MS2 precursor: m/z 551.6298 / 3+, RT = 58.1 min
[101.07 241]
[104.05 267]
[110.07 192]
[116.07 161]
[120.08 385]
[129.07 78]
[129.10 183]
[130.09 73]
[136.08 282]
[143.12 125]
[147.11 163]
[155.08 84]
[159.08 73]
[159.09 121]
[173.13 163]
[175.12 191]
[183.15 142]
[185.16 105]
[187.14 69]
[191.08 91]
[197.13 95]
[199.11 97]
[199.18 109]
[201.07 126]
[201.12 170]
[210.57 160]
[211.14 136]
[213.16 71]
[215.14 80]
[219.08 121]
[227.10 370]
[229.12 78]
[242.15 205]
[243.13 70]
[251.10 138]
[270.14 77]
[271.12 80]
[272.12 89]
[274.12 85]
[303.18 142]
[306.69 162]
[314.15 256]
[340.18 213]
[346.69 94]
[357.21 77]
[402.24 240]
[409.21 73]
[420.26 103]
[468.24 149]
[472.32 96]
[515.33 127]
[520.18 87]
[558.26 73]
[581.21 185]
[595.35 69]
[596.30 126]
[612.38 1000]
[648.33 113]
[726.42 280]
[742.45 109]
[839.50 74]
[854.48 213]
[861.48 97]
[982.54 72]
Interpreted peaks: 101.07 immonium Q, 104.05 immonium M, 175.12 y1, 191.08 a2, 201.07 b2-H2O, 219.08 b2, 303.18 y2, 306.69 y5²⁺, 314.15 b3-H2O, 340.18 internal LPE, 402.24 y3, 468.24 internal PELQ, 515.33 y4, 558.26 b5, 595.35 y5-NH3, 596.30 internal PELQQ, 612.38 y5, 726.42 y6, 854.48 y7, 982.54 y8
Likeliest peptide: MSLPELQQNPLVQR
Certainty: 0.99
Close rivals: nothing close
Calculated mass: 1651.8716 Da; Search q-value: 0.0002; Neutral mass: 1651.868 Da; Order not shown by the fragments: M1-S2, L3-E5

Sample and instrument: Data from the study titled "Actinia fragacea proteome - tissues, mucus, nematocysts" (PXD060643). The sample was prepared from Actinia fragacea. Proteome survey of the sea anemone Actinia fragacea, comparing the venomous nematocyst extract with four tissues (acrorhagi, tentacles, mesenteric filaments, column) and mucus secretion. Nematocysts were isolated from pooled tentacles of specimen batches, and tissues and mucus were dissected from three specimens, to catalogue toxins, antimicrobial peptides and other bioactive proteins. Conditions of this sample: extract: SDT buffer protein extract, trypsin digest. Protein cleavage by trypsin. Spectra were recorded on Q Exactive HF using HCD fragmentation.